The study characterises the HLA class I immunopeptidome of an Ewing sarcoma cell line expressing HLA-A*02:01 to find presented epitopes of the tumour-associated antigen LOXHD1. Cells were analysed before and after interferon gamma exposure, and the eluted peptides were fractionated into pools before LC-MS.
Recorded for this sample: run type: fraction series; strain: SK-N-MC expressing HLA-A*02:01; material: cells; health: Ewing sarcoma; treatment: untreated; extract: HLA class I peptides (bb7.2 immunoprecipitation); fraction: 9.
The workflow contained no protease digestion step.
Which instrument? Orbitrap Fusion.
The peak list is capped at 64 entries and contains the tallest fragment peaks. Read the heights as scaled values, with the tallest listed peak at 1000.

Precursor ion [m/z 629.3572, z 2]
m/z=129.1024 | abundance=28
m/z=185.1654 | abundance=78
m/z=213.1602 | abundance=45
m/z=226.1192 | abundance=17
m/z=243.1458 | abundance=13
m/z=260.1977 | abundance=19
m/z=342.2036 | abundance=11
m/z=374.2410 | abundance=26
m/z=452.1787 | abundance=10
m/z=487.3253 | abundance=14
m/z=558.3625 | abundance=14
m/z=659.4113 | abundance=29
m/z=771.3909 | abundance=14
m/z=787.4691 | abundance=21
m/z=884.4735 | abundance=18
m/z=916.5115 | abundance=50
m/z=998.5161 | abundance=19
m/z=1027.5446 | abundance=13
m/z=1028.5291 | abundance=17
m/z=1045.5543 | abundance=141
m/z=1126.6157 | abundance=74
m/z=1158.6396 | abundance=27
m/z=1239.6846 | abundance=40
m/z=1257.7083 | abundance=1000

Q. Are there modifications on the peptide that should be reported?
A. No reportable modification.

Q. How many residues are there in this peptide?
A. 11 residues long.

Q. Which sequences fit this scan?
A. VLEEQTALNKI
Certainty: confident, 99%
Alternative assignments: none close

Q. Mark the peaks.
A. 1257.71 (parent+), 1045.55 (y9+), 185.17 (a2+), 1126.62 (b10+), 916.51 (y8+), 213.16 (b2+), 659.41 (y6+), 1158.64 (y10+), 374.24 (y3+), 787.47 (y7+), 260.20 (y2+), 998.52 (b9+), 884.47 (b8+), 1028.53 (y9-NH3+), 558.36 (y5+), 487.33 (y4+), 771.39 (b7+), 1027.54 (y9-H2O+), 342.20 (b3+)

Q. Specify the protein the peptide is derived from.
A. SLIT and NTRK-like protein 4 (SLITRK4, Q8IW52), residues 827 to 837.